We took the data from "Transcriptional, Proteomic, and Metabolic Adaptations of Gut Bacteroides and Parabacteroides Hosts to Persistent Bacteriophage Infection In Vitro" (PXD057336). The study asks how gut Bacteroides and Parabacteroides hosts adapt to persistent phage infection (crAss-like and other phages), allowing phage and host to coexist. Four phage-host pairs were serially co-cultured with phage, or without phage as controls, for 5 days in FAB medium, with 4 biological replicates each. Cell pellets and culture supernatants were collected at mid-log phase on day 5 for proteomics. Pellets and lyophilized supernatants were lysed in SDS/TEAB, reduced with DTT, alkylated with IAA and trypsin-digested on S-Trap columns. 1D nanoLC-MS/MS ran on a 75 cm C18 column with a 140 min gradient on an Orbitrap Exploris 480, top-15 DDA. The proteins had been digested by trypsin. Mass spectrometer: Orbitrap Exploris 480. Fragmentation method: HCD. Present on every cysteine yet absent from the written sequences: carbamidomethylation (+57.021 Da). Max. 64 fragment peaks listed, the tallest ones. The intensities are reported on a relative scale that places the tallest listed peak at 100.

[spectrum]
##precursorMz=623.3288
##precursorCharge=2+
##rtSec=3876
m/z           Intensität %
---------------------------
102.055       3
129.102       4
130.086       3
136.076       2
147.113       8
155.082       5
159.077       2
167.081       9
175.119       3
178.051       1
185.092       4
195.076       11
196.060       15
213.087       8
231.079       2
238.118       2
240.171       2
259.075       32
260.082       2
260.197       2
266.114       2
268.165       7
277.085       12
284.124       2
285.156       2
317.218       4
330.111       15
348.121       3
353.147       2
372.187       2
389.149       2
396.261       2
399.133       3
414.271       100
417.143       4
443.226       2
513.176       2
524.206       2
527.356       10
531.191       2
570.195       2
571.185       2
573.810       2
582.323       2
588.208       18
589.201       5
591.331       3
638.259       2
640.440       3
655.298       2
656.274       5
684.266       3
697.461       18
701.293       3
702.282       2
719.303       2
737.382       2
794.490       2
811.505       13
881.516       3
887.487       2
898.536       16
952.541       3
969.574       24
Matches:
#1 EM(+15.99)ASNGLIPGIK [confident]
Matched intensity: 78%
Bond coverage: 10 of 11
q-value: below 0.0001
From protein: Small ribosomal subunit protein uS14 (rpsN, A0A6N2REK5)
Residues: 84-95
Protein's organism: Bacteroides intestinalis
Matched peaks: 102.055 [a1]; 129.102 [y1-H2O]; 130.086 [y1-NH3]; 147.113 [y1]; 155.082 [internal PG]; 159.077 [internal AS]; 213.087 [b2-CH4SO]; 259.075 [b2-H2O]; 260.197 [y2]; 268.165 [internal IPG]; 277.085 [b2]; 284.124 [b3-CH4SO]; 285.156 [internal NGL]; 317.218 [y3]; 330.111 [b3-H2O]; 348.121 [b3]; 372.187 [internal SNGL]; 396.261 [y4-H2O]; 414.271 [y4]; 417.143 [b4-H2O]; 527.356 [y5]; 531.191 [b5-H2O]; 588.208 [b6-H2O]; 591.331 [prec-CH4SO++]; 640.440 [y6]; 697.461 [y7]; 701.293 [b7-H2O]; 702.282 [b7-NH3]; 719.303 [b7]; 811.505 [y8]; 881.516 [y9-NH3]; 898.536 [y9]; 952.541 [y10-NH3]; 969.574 [y10]